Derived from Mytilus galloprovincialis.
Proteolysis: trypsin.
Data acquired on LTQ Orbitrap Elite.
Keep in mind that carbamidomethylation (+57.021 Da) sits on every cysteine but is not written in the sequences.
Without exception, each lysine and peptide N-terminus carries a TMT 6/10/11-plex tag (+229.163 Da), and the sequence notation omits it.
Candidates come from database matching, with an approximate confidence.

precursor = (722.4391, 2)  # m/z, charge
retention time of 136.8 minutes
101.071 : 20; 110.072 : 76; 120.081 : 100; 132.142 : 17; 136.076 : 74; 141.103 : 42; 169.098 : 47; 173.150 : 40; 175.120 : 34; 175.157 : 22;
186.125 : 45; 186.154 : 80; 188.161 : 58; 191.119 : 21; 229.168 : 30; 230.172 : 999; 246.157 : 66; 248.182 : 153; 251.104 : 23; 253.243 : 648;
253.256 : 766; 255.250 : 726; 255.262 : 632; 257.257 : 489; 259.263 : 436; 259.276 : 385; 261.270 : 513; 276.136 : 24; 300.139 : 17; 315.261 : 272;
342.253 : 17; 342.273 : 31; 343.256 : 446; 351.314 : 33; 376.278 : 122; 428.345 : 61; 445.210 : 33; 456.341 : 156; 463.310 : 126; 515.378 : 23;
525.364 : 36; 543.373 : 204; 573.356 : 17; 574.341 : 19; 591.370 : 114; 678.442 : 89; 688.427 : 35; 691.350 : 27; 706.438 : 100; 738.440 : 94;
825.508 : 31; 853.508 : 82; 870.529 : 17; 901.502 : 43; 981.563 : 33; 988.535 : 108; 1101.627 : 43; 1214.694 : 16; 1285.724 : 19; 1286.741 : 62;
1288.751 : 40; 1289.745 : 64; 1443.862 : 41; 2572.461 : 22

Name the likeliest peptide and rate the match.
LISYFQSK - very high

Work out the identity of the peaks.
230.172 cleaved tag | 343.256 b1 | 315.261 a1 | 543.373 b3 | 456.341 b2 | 463.310 y2 | 376.278 y1 | 591.370 y3 | 988.535 y6 | 120.081 F immonium | 706.438 b4 | 738.440 y4 | 678.442 a4 | 853.508 b5 | 136.076 Y immonium | 428.345 a2 | 1101.627 y7 | 901.502 y5 | 1443.862 prec | 525.364 b3-18 | 688.427 b4-18 | 981.563 b6 | 825.508 a5 | 515.378 a3 | 101.071 Q immonium | 574.341 y3-17 | 573.356 y3-18

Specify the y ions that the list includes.
y1, y2, y3, y4, y5, y6 and y7.

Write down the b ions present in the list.
b1, b2, b3, b4, b5 and b6.